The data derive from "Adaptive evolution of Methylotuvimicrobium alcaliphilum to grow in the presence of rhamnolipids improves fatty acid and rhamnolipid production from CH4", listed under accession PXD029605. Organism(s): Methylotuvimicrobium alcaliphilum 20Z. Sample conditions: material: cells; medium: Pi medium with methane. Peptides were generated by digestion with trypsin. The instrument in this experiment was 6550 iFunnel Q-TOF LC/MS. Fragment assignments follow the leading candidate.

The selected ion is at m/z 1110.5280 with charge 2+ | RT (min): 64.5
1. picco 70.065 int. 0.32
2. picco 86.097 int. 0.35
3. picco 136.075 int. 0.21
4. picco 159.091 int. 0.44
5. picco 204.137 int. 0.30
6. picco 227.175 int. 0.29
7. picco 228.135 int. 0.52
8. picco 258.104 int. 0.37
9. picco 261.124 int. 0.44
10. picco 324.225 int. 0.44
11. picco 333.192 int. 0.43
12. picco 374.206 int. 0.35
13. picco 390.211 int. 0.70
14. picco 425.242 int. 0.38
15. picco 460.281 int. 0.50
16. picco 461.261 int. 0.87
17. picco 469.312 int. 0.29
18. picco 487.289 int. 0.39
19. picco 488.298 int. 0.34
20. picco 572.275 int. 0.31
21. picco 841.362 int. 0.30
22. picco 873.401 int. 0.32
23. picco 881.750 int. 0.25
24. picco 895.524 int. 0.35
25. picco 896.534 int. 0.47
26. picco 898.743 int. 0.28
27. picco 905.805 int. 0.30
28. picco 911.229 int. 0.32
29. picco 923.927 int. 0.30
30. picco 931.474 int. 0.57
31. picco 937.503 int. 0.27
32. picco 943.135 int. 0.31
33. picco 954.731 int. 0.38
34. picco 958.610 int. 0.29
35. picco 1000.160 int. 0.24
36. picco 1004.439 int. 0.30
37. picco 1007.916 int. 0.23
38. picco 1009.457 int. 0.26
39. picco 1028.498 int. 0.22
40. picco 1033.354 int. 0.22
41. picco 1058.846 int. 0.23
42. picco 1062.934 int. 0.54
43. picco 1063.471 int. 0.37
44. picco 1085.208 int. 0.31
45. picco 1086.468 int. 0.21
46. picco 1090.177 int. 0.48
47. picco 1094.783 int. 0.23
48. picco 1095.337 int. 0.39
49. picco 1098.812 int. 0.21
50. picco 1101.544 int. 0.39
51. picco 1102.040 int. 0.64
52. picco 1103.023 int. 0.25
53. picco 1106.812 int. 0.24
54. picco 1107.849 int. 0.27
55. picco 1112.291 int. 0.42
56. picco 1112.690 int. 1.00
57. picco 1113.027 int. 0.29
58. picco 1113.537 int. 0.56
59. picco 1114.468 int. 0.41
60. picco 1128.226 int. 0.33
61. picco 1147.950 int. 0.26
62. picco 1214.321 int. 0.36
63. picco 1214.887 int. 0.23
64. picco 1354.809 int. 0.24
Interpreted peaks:
* 333.192 = y2+
* 390.211 = y3+
* 923.927 = y16++
* 261.124 = b2+
* 374.206 = b3+
* 487.289 = b4+
* 931.474 = b8+
* 324.225 = int. PII
* 70.065 = Imm-P
* 86.097 = Imm-L/I
* 136.075 = Imm-Y
* 159.091 = Imm-W
Ranked matches: {"YPIISIEDGLDQNDWAGWK": "very likely"}
Modified residues: none | Theoretical neutral mass: 2219.0535 Da | Error: -5.4 ppm | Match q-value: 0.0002 | Species: Methylotuvimicrobium alcaliphilum